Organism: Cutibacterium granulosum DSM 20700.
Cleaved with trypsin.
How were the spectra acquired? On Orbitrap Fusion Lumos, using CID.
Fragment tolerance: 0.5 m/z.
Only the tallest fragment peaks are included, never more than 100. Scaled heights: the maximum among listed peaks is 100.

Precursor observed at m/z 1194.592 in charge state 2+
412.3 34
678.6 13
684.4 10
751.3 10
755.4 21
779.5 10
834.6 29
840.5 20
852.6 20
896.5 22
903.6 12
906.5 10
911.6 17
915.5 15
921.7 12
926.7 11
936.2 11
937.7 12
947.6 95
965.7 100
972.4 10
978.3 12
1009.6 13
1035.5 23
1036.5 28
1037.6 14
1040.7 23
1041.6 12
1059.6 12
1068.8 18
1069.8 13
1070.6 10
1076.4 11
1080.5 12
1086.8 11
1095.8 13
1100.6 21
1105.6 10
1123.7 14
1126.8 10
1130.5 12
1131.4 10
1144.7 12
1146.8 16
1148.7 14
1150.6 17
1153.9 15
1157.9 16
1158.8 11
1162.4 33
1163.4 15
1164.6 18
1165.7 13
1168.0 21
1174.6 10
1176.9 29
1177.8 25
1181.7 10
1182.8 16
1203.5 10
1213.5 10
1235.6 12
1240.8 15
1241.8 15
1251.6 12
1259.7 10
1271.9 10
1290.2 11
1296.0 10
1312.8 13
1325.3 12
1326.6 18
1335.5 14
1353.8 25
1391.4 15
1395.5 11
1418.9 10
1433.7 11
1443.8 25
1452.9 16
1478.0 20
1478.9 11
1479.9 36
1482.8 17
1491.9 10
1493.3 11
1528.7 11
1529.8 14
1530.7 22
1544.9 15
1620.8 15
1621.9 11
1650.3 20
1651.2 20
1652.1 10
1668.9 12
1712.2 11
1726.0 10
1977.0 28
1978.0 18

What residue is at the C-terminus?
K, that is, lysine.

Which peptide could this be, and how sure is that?
FTWVEGGEELSLEAELGEPPAK
Confidence in the match: 0.99

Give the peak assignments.
y4 (412.3), y8 (840.5), y9 +A (911.6), y10 +E (1040.7), y12 +SL (1240.8), y13 +L (1353.8), y14 +E (1482.8), y16 +GE (1668.9), y17 +G (1726.0), b8 (906.5), b9 +E (1035.5), b10 +L (1148.7), b11 +S (1235.6), b18 (1977.0), b14-H2O (1530.7), y10+i (1041.6), y12+i (1241.8), b18+i (1978.0)

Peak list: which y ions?
y4, y8, y9, y10, y12, y13, y14, y16 and y17.

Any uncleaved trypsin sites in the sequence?
Count: 0.